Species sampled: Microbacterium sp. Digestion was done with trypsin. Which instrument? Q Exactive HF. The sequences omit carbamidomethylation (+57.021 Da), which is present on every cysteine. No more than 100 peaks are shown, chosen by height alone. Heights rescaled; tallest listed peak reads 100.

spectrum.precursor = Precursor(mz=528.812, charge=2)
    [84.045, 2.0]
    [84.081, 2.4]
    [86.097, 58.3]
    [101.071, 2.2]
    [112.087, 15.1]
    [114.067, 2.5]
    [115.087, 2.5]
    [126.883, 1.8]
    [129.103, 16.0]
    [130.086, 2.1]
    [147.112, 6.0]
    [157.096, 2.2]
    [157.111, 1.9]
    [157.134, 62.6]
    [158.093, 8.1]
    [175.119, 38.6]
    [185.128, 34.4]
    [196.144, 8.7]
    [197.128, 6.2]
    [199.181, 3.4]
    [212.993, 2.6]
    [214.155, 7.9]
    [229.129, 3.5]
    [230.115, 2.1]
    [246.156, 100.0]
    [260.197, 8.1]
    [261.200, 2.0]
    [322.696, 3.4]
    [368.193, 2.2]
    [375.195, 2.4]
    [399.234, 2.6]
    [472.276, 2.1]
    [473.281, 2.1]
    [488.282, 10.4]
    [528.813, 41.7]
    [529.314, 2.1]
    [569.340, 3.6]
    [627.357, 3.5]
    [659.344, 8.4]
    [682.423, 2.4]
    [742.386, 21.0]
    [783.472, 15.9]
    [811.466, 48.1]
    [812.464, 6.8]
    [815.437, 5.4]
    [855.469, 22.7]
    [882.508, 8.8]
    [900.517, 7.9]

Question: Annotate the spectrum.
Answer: 175.119 [y1] | 246.156 [y2] | 375.195 [y3] | 488.282 [y4] | 322.696 [y5²⁺] | 185.128 [b2] | 569.340 [b5] | 682.423 [b6] | 811.466 [b7] | 882.508 [b8] | 158.093 [y1-NH3] | 229.129 [y2-NH3] | 627.357 [y5-NH3] | 742.386 [y6-NH3] | 855.469 [y7-NH3] | 157.134 [a2] | 783.472 [a7] | 528.813 [precursor²⁺] | 399.234 [int. RLE] | 84.045 [imm. E-H2O] | 86.097 [imm. L/I] | 112.087 [imm. R-NH3] | 529.314 [precursor²⁺ iso1] | 812.464 [b7 iso1]

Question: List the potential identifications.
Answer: ALLDRLEAR 0.99

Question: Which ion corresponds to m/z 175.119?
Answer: For m/z 175.119, the assignment is y1: the last residue (R), charge 1+.

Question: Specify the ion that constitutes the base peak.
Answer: Peak m/z 246.156 -> y2: the last 2 residues (AR), charge 1+.